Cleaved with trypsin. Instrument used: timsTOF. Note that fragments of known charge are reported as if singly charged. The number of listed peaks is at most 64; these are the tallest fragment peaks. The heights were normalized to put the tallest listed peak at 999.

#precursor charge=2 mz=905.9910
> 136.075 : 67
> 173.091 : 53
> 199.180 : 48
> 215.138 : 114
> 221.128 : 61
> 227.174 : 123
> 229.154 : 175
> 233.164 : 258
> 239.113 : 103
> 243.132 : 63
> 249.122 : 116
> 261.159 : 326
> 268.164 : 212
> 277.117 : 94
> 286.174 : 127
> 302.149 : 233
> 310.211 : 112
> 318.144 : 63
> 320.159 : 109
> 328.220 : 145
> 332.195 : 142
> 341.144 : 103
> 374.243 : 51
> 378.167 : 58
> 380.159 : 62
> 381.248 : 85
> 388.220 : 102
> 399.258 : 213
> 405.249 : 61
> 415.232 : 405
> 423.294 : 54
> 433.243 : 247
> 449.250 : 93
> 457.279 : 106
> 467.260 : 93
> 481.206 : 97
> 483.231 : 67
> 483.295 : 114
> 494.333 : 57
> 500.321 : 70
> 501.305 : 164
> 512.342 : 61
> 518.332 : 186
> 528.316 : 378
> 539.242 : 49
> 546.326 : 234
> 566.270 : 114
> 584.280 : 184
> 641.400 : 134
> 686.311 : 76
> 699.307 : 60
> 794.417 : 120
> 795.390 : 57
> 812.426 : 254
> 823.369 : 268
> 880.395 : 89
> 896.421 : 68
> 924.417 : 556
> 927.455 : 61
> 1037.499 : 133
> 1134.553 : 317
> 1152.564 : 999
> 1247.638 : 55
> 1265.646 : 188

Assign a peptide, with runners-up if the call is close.
LFATLLPQDPTFHTPL
Match confidence: confident, 99%
Not ruled out: none in contention

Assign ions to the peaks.
1152.564 = y10, 415.232 = b4-H2O, 528.316 = b5-H2O, 261.159 = b2, 1134.553 = y10-H2O, 233.164 = a2, 812.426 = y7, 433.243 = b4, 546.326 = b5, 302.149 = int(FAT-H2O), 399.258 = int(ATLL), 268.164 = int(ATL-H2O), 1265.646 = y11, 518.332 = a5, 584.280 = int(PTFHT), 229.154 = y2, 328.220 = int(TLL), 332.195 = b3, 641.400 = b6-H2O, 1037.499 = y9-H2O, 286.174 = int(ATL), 227.174 = int(LL), 794.417 = y7-H2O, 249.122 = int(TF), 215.138 = int(TL), 310.211 = int(TLL-H2O), 320.159 = int(FAT), 239.113 = int(HT), 341.144 = int(PQD), 467.260 = y4, 449.250 = y4-H2O, 686.311 = int(PQDPTF), 483.231 = int(PTFH), 927.455 = y8, 221.128 = int(TF-CO), 405.249 = a4, 1247.638 = y11-H2O, 173.091 = int(AT), 539.242 = int(PQDPT), 199.180 = int(LL-CO)

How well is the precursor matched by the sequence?
Theoretical m/z 905.9905; mass error +0.5 ppm.

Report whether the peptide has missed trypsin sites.
There are none.

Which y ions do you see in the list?
y2, y4, y7, y8, y10 and y11.